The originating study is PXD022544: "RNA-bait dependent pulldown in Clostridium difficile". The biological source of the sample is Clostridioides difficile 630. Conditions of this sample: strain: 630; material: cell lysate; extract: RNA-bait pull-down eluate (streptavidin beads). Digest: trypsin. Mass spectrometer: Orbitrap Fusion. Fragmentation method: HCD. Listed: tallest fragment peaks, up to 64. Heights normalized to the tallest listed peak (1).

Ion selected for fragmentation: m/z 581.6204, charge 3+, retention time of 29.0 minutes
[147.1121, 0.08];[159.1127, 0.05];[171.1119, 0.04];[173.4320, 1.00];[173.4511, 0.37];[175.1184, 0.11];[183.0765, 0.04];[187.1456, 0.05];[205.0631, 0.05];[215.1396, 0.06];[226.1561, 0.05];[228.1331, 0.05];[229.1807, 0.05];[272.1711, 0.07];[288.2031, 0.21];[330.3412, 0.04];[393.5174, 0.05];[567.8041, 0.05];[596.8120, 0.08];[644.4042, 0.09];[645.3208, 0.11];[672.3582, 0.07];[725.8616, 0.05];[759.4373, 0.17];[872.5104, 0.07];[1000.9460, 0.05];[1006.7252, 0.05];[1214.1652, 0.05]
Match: M[Oxidation]GIEM[Oxidation]NYIDKLDLR
Confidence in the match: probable
Monoisotopic mass: 1741.8379 Da
Precursor mass error: +0.8 ppm
Bonds covered: 6 of 13
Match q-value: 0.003
Organism: Clostridioides difficile
Precursor neutral mass: 1741.839 Da
Peak assignments: y2 at 288.2031, y6 at 759.4373, y1 at 175.1184, y5 at 644.4042, y7 at 872.5104, b2 at 205.0631